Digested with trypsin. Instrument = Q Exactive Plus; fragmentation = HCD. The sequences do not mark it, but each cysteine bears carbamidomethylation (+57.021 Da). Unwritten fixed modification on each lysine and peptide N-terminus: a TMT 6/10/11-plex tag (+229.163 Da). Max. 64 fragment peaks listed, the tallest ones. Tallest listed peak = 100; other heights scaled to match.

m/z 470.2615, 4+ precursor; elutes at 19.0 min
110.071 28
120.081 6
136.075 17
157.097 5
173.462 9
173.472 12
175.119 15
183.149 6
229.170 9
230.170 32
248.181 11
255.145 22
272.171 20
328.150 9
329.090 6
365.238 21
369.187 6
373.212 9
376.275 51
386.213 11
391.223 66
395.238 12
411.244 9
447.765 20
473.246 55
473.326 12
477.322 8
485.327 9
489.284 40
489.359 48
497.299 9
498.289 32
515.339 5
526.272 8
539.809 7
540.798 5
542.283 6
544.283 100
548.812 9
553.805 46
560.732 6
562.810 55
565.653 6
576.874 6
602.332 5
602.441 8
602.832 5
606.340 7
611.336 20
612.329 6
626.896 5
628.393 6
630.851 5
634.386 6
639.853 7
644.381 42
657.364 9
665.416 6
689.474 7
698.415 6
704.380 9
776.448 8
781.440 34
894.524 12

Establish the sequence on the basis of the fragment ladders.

Precursor m/z 470.2615, charge 4+, neutral mass 1877.017 Da.

The y series goes from the C-terminus, and its starting value is water plus a proton (19.018):
y1 175.119: +156.101 = R
y2 272.171: +97.052 = P
y3 386.213: +114.042 = N
y4 473.246: +87.033 = S
y5 544.283: +71.037 = A
y6 657.364: +113.081 = L/I
Last y ion to whole peptide (MH+): 1220.66 = a gap (residues unknown)

Starting from a proton (1.007), the b series reads from the N-terminus:
b(n) 515.339: +514.332 = a gap (residues unknown)
b(n) 644.381: +129.042 = E
b(n) 781.440: +137.059 = H
b(n) 894.524: +113.084 = L/I

Given the precursor mass, the b ion at 894.524 and the y ion at 657.364 break bonds that are 327.14 apart: a gap (residues unknown)

Reading, N- to C-terminus: [gap 514.332]EHL[gap 327.14]LASNPR (unresolved stretches are given as masses). Any L could be I.

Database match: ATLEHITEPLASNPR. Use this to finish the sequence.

[+229.1629]-ATL weighs 514.332, for the gap of 514.332.
TEP weighs 327.143, for the gap of 327.14.
The peptide's calculated mass is 1877.021 Da.

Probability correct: 99%
Ions assigned: imm. H = 110.071; y1 = 175.119; whole tag = 230.170; y2-NH3 = 255.145; y2 = 272.171; internal-TEP = 328.150; y3-NH3 = 369.187; y3 = 386.213; b5(2+) = 391.223; b6(2+) = 447.765; y4 = 473.246; b7-H2O(2+) = 489.284; b7(2+) = 498.289; b3 = 515.339; y5-H2O = 526.272; y5 = 544.283; b8-H2O(2+) = 553.805; b8(2+) = 562.810; b9-H2O(2+) = 602.332; b9-H2O(2+) isotope = 602.832; b9(2+) = 611.336; b4 = 644.381; y6 = 657.364; b5 = 781.440; b6 = 894.524